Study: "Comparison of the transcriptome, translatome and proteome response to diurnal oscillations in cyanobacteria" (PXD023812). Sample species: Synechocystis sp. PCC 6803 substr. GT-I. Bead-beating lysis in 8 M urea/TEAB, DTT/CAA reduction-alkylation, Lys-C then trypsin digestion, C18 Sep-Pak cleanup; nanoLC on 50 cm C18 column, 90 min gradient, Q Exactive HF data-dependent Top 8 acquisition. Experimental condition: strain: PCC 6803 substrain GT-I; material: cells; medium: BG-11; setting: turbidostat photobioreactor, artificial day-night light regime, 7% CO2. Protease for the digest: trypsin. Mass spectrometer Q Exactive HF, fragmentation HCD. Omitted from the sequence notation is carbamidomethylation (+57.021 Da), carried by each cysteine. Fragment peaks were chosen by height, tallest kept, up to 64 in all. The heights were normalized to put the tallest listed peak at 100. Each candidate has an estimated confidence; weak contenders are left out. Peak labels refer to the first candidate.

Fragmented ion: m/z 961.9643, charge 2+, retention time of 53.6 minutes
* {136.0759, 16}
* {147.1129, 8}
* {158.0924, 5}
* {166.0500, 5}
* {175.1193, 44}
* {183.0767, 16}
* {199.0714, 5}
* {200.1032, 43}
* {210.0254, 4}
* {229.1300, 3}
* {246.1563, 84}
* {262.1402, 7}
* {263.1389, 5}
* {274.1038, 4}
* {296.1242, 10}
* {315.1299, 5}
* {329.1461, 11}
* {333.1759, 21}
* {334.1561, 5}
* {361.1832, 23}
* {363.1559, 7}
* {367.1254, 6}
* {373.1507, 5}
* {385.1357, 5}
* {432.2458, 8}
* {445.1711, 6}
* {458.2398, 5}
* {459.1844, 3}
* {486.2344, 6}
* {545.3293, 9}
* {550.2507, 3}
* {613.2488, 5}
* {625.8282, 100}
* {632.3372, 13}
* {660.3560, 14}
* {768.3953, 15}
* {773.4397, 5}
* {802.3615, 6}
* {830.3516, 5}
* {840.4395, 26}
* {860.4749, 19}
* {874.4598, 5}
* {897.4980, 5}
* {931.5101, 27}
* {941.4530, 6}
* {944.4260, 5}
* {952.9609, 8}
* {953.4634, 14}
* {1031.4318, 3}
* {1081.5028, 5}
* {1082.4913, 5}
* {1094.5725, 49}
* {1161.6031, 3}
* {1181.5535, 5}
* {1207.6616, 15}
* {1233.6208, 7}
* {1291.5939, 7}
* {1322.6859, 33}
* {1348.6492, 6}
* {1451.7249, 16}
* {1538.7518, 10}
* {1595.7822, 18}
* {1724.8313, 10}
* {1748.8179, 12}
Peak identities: 1094.57 y10 | 200.10 b2 | 931.51 y9 | 333.18 y3 | 860.47 y8 | 183.08 b2-NH3 | 136.08 imm(Y) | 1207.66 y11 | 660.36 y6 | 953.46 precursor-NH3^2 | 329.15 b3 | 545.33 y5 | 432.25 y4 | 147.11 y1 | 952.96 precursor-H2O^2 | 262.14 y2 | 773.44 y7 | 315.13 internal QEG | 274.10 internal EGS
Candidates:
1. AQEGSENLYASIDLVADK (probable, 90%)
Mods: none
Formula: C82H131N21O32
Backbone bonds with an ion: 13 of 17